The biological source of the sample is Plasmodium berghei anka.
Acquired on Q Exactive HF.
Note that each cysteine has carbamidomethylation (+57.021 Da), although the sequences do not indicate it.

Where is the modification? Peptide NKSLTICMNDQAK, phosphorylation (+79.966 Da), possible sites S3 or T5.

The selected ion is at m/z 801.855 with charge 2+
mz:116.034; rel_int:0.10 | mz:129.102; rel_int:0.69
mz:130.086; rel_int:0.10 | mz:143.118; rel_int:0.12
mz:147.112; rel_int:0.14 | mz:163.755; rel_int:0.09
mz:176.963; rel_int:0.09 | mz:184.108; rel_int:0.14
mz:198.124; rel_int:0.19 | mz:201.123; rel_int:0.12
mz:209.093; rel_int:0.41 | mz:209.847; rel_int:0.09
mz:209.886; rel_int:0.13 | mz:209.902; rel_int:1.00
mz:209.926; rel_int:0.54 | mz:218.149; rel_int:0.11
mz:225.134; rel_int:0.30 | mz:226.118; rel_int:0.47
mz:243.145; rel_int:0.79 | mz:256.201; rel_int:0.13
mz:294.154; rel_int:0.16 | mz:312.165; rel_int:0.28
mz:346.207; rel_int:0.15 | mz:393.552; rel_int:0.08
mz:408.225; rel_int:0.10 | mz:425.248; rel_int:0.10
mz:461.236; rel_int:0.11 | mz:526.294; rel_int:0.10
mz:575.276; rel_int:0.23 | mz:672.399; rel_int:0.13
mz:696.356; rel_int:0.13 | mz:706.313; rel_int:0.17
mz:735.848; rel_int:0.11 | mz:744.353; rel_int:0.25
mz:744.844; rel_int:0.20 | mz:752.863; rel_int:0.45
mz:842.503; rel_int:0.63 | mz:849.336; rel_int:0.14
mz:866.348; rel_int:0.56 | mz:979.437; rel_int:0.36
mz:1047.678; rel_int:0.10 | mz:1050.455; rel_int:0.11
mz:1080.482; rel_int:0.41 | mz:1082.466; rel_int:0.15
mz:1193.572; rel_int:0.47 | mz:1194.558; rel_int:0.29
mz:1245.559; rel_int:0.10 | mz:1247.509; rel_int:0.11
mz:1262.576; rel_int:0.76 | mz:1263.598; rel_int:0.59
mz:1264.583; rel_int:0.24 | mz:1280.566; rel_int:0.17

The modification is on S3: NKS[Phospho]LTICMNDQAK. Compatible with y9 at 1080.482 and y10 at 1193.572: S3. Not compatible: T5.

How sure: 99%
Fragment matches: 147.112: y1, 218.149: y2, 346.207: y3, 461.236: y4, 575.276: y5, 706.313: y6, 866.348: y7, 979.437: y8, 1080.482: y9, 1193.572: y10, 744.844: y12^2+, 243.145: b2, 129.102: y1-18, 130.086: y1-17, 201.123: y2-17, 849.336: y7-17, 1262.576: y11-98, 225.134: b2-18, 226.118: b2-17, 312.165: b3-98, 425.248: b4-98, 526.294: b5-98, 752.863: prec-98^2+, 1194.558: y10 iso1, 1263.598: y11-98 iso1, 1264.583: y11-98 iso2